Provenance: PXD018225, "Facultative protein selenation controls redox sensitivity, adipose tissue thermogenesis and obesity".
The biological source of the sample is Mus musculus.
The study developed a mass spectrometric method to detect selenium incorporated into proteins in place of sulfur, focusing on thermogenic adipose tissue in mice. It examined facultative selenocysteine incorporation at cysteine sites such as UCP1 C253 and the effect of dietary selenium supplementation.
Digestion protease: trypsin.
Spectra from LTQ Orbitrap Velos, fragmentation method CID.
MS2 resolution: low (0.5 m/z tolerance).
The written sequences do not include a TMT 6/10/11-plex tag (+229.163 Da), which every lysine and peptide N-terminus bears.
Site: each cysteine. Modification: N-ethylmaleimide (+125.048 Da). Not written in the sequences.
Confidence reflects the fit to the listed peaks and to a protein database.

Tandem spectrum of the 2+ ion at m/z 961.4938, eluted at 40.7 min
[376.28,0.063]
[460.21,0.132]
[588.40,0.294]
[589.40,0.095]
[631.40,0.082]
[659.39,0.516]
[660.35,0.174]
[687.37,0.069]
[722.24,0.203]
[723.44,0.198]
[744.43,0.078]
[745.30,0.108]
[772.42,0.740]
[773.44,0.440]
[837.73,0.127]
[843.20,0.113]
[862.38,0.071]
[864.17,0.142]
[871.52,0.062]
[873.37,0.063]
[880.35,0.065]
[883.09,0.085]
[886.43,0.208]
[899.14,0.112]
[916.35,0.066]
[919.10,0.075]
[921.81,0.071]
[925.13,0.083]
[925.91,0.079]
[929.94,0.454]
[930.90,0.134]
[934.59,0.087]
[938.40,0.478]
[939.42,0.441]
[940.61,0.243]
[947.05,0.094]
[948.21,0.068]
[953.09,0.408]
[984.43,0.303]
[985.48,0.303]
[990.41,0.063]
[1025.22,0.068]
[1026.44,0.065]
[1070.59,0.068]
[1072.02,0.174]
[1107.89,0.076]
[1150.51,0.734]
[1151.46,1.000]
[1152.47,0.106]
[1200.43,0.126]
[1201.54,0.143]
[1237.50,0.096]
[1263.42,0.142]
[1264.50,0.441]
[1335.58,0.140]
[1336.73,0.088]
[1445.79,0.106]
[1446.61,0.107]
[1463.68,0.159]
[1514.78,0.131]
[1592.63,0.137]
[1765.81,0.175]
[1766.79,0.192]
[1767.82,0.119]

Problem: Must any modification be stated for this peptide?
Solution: None to report.

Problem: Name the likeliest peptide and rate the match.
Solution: TEQALPDSELAEYAR, 99%

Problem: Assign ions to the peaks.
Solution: y6 722.24, y8 938.40, y10 1150.51, y11 1263.42, b2 460.21, b3 588.40, b4 659.39, b5 772.42, b7 984.43, b9 1200.43, y13-NH3 1445.79, a4 631.40, a5 744.43, b3 isotope 589.40, b4 isotope 660.35, b5 isotope 773.44, y13-NH3 isotope 1446.61

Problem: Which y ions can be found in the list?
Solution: y6, y8, y10 and y11.

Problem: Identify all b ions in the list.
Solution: b2, b3, b4, b5, b7 and b9.

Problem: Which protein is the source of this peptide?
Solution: Pleckstrin homology domain-containing family H member 3 (Plekhh3, Q8VCE9), residues 360 to 374.

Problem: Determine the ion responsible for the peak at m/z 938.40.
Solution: The peak at m/z 938.40 belongs to y8, i.e. the last 8 residues (SELAEYAR), charge 1+.